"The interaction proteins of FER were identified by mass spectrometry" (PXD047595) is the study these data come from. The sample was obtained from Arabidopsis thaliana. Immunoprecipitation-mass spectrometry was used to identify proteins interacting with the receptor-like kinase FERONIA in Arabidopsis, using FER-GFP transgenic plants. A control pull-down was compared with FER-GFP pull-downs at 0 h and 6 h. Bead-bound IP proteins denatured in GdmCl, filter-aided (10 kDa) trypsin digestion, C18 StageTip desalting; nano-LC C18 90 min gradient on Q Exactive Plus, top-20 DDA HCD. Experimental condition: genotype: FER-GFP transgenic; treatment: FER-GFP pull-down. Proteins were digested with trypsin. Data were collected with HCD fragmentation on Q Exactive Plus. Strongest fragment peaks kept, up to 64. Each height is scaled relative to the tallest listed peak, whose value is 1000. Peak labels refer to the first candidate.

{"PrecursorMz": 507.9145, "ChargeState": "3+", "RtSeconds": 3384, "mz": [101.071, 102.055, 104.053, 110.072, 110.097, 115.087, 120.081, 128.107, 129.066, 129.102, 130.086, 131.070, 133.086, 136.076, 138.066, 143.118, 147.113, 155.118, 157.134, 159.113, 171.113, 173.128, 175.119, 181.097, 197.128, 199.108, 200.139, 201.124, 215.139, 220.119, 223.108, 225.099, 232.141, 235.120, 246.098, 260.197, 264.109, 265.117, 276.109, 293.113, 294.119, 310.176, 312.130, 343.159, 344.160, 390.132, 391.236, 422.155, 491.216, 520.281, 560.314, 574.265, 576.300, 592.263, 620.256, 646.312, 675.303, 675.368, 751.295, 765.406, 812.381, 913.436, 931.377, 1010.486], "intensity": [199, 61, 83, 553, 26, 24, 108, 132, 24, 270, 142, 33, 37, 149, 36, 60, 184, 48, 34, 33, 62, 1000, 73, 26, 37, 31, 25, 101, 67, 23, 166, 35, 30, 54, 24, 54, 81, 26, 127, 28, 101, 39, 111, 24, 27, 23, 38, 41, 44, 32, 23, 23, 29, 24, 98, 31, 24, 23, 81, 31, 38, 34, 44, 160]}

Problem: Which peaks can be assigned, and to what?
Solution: 102.055: Imm-E | 104.053: Imm-M | 110.072: Imm-H | 129.102: y1-18 | 130.086: y1-17 | 136.076: Imm-Y | 147.113: y1 | 171.113: int PT-28 | 173.128: a2 | 181.097: int PT-18 | 199.108: int PT | 201.124: b2 | 225.099: int SH | 235.120: int HP | 260.197: y2 | 265.117: int TY | 293.113: int YE | 294.119: int SSH-18 | 312.130: int SSH | 390.132: int EEM | 391.236: y3 | 422.155: int YEE | 491.216: int PTYE | 520.281: y4 | 620.256: int PTYEE | 751.295: int PTYEEM | 812.381: y6 | 913.436: y7 | 1010.486: y8

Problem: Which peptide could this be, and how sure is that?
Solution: TVSSHPTYEEMIK (99%)